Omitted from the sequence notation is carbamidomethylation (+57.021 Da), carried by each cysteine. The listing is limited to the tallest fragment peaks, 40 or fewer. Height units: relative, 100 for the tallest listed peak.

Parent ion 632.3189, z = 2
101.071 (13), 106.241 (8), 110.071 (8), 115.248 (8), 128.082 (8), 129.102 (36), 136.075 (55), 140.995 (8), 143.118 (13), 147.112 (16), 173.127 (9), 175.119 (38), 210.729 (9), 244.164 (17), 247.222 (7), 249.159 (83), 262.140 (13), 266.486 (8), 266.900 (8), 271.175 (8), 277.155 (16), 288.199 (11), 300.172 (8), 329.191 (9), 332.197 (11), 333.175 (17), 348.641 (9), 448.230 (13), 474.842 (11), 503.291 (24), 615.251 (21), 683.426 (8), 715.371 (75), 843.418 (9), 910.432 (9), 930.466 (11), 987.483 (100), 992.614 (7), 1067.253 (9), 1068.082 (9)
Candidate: YIGSQPDSQIR, probability 0.99
Modified residues: none; Elemental formula: C54H86N16O19; Calculated mass: 1262.6255 Da; Error: -1.8 ppm; Share of listed intensity explained: 58%; Bond coverage: 7 of 10; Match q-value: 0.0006; Source protein: RNA helicase (AXG93_1130s1780, A0A176VG96); Organism: Marchantia polymorpha; Order not shown by the fragments: Y1-I2, P6-D7, S8-Q9
Identified fragments: [(101.071, "imm. Q"), (136.075, "imm. Y"), (175.119, "y1"), (249.159, "a2"), (271.175, "y2-NH3"), (277.155, "b2"), (288.199, "y2"), (503.291, "y4"), (715.371, "y6"), (843.418, "y7"), (930.466, "y8"), (987.483, "y9")]

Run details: The sample is from Marchantia polymorpha. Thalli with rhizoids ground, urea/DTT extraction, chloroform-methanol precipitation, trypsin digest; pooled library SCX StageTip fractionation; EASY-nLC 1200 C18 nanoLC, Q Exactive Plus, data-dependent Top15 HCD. Sample conditions: run type: fraction series; material: thallus with rhizoids; pooled conditions: Tak-1, Tak-2, Mpfer-1, Mpmri-1; extract: strong cation exchange fractionation; fraction: SCX fraction 7. Cleaved with trypsin. Spectra were acquired by HCD fragmentation; the instrument was Q Exactive Plus.